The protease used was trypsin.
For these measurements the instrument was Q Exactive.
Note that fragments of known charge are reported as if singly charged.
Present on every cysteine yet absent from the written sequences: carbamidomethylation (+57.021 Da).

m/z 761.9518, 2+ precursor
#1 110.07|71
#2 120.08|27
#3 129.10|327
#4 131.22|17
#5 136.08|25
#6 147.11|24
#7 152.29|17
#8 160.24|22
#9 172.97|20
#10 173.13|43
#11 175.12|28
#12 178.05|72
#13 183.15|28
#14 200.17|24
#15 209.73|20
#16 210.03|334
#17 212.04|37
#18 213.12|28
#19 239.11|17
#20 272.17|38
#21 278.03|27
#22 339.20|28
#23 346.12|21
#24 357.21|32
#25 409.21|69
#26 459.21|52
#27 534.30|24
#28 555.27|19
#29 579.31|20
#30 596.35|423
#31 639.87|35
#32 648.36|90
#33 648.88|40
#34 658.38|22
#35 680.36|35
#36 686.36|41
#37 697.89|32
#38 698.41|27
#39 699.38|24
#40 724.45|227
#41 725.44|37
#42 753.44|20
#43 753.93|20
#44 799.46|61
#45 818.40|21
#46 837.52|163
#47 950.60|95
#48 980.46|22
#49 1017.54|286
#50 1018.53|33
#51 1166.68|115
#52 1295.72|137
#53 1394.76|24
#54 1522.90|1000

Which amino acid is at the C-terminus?
Arginine (R)

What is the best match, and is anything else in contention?
1. KVESELIKPINPR	high

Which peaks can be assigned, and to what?
175.12 y1 | 200.17 a2 | 272.17 y2 | 339.20 b3-H2O | 346.12 internal ESE | 357.21 b3 | 459.21 internal ESEL | 555.27 b5-H2O | 579.31 y5-NH3 | 596.35 y5 | 648.36 y11++ | 658.38 a6 | 686.36 b6 | 724.45 y6 | 753.44 prec-NH3++ | 799.46 b7 | 837.52 y7 | 950.60 y8 | 1166.68 y10 | 1295.72 y11

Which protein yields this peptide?
Vitamin K-dependent protein S (PROS1, P07225), residues 433 to 445.

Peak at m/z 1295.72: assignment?
m/z 1295.72, ion y11, the last 11 residues (ESELIKPINPR), charge 1+.